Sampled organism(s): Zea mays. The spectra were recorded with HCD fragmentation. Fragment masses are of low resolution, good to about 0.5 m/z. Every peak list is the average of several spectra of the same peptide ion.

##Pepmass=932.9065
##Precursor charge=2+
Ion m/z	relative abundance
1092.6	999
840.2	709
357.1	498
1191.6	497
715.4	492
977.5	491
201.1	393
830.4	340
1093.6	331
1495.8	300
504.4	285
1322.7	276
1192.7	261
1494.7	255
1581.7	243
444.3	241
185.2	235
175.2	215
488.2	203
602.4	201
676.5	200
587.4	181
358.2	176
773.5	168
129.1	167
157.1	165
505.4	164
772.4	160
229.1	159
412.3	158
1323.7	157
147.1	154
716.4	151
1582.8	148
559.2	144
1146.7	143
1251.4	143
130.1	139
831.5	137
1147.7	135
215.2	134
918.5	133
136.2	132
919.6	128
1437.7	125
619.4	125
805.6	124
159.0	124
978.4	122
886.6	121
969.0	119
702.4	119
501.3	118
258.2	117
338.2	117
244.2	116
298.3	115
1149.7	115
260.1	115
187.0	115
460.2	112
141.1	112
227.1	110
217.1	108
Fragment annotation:
y1 175.2
y2 338.2
y3 501.3
y4 602.4
y5 715.4
y6 830.4
y7 977.5
y8 1092.6
y9 1191.6
y10 1322.7
y11 1437.7
y12 1494.7
y13 1581.7
y14++ 840.2
b2 187.0
b8 773.5
y1-H2O 157.1
a2 159.0
imm(Y) 136.2
y5 isotope 716.4
y6 isotope 831.5
y7 isotope 978.4
y8 isotope 1093.6
y9 isotope 1192.7
y10 isotope 1323.7
y13 isotope 1582.8
Call: GEPSGDMVDFDITYYR (prob. 0.99)
Order not fixed by the main ion series: G1-E2